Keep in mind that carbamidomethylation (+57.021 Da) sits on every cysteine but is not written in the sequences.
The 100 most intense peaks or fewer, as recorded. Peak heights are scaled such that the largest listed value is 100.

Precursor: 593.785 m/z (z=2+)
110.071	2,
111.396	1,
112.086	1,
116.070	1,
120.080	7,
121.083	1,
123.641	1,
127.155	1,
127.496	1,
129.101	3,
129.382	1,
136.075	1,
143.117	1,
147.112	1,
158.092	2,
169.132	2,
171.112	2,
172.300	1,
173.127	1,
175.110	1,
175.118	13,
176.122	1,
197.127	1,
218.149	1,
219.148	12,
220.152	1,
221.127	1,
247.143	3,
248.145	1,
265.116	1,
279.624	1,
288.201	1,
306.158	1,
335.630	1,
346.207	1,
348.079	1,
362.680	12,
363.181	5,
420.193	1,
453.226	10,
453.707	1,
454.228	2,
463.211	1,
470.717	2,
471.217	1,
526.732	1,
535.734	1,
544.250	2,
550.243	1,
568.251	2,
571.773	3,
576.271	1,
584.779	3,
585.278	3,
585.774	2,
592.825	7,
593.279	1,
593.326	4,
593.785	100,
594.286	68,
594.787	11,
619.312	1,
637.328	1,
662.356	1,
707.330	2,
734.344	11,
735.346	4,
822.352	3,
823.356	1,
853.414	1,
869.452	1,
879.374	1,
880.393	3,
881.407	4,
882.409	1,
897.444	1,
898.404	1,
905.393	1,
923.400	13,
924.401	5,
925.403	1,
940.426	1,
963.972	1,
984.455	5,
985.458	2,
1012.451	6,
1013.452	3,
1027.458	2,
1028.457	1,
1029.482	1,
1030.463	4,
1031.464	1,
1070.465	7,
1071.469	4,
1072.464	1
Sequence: VFTDRDFMR, very high, 99%
Chemical formula: C52H79N15O15S; Theoretical neutral mass: 1185.5601 Da; Explained intensity: 84%; Protein: DUF3857 domain-containing protein (Fjoh_1568, A5FJM6); Residues the ladder does not order: none
Peak identities: 112.09 (imm R-NH3), 120.08 (imm F), 121.08 (imm F isotope), 158.09 (y1-NH3), 175.12 (y1), 176.12 (y1 isotope), 219.15 (a2), 220.15 (a2 isotope), 247.14 (b2), 248.15 (b2 isotope), 306.16 (y2), 362.68 (y5++), 363.18 (y5++ isotope), 420.19 (y6++), 453.23 (y3), 454.23 (y3 isotope), 470.72 (y7++), 471.22 (y7++ isotope), 535.73 (y8-NH3++), 544.25 (y8++), 550.24 (y4-H2O), 568.25 (y4), 584.78 (precursor-H2O++), 585.28 (precursor-H2O++ isotope), 593.79 (precursor++), 594.29 (precursor++ isotope), 594.79 (precursor++ 2nd isotope), 619.31 (b5), 707.33 (y5-NH3), 734.34 (b6), 735.35 (b6 isotope), 822.35 (y6-NH3), 823.36 (y6-NH3 isotope), 853.41 (a7), 881.41 (b7), 882.41 (b7 isotope), 923.40 (y7-NH3), 924.40 (y7-NH3 isotope), 925.40 (y7-NH3 2nd isotope), 940.43 (y7), 984.46 (a8), 985.46 (a8 isotope), 1012.45 (b8), 1013.45 (b8 isotope), 1070.47 (y8-NH3), 1071.47 (y8-NH3 isotope), 1072.46 (y8-NH3 2nd isotope)

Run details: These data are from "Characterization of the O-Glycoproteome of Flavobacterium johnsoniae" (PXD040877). This sample is of Flavobacterium johnsoniae UW101 origin. Experimental condition: strain: UW101; extract: SDS-PAGE gel bands, trypsin digest. The proteins had been digested by trypsin. Data were collected on Orbitrap Fusion Lumos.